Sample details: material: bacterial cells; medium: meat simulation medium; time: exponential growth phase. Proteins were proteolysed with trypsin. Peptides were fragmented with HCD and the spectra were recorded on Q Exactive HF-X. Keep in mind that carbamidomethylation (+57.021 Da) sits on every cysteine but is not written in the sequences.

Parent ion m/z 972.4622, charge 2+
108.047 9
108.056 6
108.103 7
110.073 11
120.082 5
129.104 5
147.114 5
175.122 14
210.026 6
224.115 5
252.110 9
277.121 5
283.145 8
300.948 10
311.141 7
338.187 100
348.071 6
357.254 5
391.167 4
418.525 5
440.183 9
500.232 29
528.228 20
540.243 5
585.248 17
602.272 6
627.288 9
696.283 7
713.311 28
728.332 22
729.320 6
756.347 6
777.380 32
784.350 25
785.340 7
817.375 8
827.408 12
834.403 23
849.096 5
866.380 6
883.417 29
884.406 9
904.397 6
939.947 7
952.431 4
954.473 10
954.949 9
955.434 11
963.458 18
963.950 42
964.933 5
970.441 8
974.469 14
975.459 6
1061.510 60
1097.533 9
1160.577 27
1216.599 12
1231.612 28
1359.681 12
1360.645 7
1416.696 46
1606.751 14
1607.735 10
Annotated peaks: 175.122 = y1 +R, 338.187 = y2 +Y, 540.243 = y4 +SD, 627.288 = y5 +S, 728.332 = y6 +T, 827.408 = y7 +V, 974.469 = y8 +F, 1061.510 = y9 +S, 1160.577 = y10 +V, 1231.612 = y11 +A, 1359.681 = y12 +Q, 1416.696 = y13 +G, 777.380 = y14 2+ +H, 834.403 = y15 2+ +N, 277.121 = b2 +FE, 391.167 = b3 +N, 528.228 = b4 +H, 585.248 = b5 +G, 713.311 = b6 +Q, 784.350 = b7 +A, 883.417 = b8 +V, 970.441 = b9 +S, 1216.599 = b11 +FV, 1606.751 = b15, 696.283 = b6-NH3, 866.380 = b8-NH3, 952.431 = b9-H2O, 500.232 = a4, 756.347 = a7, 963.458 = precursor-H2O 2+, 963.950 = precursor-NH3 2+, 224.115 = internal NH-CO, 252.110 = internal NH, 110.073 = immonium H, 120.082 = immonium F
Call: FENHGQAVSFVTSSDYR (0.99)
Modified residues: none
Molecular formula: C85H122N24O29
Calculated monoisotopic mass: 1942.8810 Da
Precursor mass error: +14.9 ppm
Backbone bonds with an ion: 14 of 16
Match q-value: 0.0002